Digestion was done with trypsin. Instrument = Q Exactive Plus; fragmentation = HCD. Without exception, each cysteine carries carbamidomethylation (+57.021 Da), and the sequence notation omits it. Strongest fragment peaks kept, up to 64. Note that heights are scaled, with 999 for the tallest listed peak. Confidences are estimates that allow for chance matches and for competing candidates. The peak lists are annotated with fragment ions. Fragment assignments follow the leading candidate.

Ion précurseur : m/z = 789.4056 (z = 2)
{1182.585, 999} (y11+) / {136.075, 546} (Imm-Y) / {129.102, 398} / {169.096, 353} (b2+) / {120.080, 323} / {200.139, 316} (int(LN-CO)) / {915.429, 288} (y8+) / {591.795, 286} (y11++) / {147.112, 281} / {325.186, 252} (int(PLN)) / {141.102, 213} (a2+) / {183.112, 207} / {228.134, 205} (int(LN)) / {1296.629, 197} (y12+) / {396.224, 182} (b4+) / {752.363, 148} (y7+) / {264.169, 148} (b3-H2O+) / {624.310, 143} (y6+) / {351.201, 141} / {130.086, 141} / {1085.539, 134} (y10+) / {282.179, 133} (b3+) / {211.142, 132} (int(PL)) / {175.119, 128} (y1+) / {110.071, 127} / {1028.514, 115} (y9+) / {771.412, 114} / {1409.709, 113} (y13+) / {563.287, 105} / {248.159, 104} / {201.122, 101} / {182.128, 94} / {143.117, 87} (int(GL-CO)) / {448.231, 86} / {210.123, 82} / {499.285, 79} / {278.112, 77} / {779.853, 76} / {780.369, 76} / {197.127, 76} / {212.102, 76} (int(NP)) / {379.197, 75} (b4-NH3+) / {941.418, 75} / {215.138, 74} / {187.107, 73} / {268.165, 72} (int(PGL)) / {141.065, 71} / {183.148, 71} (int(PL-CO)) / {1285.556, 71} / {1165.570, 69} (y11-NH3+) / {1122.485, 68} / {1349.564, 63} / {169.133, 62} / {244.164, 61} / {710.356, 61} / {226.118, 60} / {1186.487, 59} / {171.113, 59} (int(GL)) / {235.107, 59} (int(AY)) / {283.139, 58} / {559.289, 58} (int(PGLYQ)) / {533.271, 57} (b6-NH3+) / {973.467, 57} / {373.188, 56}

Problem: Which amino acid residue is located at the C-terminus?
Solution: The residue is arginine (R).

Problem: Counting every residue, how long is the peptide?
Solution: It contains 15 residues.

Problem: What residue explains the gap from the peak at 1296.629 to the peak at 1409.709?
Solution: Peak-to-peak difference 113.080; matches leucine or isoleucine (L/I), residue mass 113.084.

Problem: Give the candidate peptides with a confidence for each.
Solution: APLNPGLYQGAYSAR [confident, 99%]

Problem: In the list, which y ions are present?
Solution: y1, y6, y7, y8, y9, y10, y11, y12 and y13.

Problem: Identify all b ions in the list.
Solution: b2, b3 and b4.

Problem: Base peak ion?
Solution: You are looking at y11+ at m/z 1182.585, which corresponds to the last 11 residues (PGLYQGAYSAR), charge 1+.

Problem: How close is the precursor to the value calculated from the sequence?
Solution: -2.0 ppm, based on a calculated m/z of 789.4072.